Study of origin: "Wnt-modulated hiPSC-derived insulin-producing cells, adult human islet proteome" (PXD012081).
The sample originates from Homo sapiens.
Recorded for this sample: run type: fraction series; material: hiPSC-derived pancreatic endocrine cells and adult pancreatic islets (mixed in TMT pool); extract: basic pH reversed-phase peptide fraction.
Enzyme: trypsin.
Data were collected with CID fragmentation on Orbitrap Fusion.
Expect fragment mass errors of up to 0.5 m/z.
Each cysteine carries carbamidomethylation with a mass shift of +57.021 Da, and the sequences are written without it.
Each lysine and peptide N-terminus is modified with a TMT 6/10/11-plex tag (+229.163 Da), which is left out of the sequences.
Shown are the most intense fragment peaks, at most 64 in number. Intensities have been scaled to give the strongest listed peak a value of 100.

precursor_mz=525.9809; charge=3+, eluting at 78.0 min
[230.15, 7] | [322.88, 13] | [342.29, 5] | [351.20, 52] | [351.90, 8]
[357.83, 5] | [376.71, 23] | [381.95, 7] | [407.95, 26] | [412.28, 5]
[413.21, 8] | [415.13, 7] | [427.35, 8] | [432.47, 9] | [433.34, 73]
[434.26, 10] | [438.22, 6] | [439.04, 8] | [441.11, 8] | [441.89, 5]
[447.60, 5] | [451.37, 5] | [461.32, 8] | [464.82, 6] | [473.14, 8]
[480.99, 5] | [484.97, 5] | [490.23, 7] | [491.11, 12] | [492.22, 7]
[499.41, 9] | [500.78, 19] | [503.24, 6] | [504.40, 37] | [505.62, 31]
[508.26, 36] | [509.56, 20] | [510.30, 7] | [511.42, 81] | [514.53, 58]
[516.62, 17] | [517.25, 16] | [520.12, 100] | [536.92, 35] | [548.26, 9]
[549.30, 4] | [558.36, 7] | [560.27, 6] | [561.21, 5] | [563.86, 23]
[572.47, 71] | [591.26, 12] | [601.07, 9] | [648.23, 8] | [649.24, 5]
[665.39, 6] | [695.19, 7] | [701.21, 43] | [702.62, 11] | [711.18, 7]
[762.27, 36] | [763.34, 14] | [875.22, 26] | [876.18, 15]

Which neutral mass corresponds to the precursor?
A neutral mass of 1574.921 Da follows from (m/z − 1.00728) × 3.

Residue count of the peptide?
The peptide is 10 residues long.

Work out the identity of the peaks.
y2 (433.34), y2 M+1 (434.26), y6²⁺ (438.22), b7-H2O²⁺ (499.41), b7²⁺ (508.26), precursor-H2O³⁺ (520.12), y8²⁺ (560.27), b8²⁺ (572.47), b9²⁺ (601.07), b4 (701.21)

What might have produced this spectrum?
1. VQPFNVTQGK (good)

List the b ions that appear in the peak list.
b4, b7, b8 and b9.